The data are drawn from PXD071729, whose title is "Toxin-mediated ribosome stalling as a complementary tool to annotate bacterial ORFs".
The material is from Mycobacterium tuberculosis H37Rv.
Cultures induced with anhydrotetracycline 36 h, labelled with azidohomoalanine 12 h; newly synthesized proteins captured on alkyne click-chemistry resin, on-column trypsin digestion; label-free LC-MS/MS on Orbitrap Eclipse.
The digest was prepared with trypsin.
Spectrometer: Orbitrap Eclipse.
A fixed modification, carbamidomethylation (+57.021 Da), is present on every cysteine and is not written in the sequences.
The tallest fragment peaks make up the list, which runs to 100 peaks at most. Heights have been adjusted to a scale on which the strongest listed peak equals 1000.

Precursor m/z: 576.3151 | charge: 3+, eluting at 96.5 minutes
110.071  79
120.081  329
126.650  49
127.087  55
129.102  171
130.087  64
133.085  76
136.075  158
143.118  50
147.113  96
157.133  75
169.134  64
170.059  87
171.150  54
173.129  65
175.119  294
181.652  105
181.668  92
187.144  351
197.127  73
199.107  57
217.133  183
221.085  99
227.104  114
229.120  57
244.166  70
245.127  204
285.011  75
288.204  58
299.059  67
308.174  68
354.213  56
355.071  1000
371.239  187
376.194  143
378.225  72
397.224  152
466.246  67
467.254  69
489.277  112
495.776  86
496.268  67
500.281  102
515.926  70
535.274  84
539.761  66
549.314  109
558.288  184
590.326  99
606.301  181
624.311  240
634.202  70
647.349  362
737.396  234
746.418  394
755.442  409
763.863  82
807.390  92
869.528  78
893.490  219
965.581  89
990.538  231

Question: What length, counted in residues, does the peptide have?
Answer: The peptide has 16 residues.

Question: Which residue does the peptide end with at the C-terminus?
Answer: Arginine, R.

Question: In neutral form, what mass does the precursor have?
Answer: It is 1725.923 Da, since (m/z − 1.00728) × 3 gives that value.

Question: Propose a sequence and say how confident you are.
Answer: AVHASSAIPFVFEPVR
Estimated confidence: 99%

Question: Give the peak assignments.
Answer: 110.07 -> imm. H, 120.08 -> imm. F, 143.12 -> a2, 175.12 -> y1, 308.17 -> b3, 354.21 -> y3-NH3, 371.24 -> y3, 466.25 -> b5, 495.78 -> y8++, 500.28 -> y4, 606.30 -> b7-H2O, 624.31 -> b7, 647.35 -> y5, 737.40 -> b8, 746.42 -> y6, 893.49 -> y7, 990.54 -> y8

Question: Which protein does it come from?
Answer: Conserved transmembrane protein (Rv2037c, L0TB61), residues 174 to 189.

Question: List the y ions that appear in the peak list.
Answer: y1, y3, y4, y5, y6, y7 and y8.

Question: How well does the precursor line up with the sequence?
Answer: A theoretical m/z of 576.3140 puts the error at +1.9 ppm.

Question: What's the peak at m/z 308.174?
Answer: The ion observed at m/z 308.174 is b3. It represents the first 3 residues (AVH), charge 1+.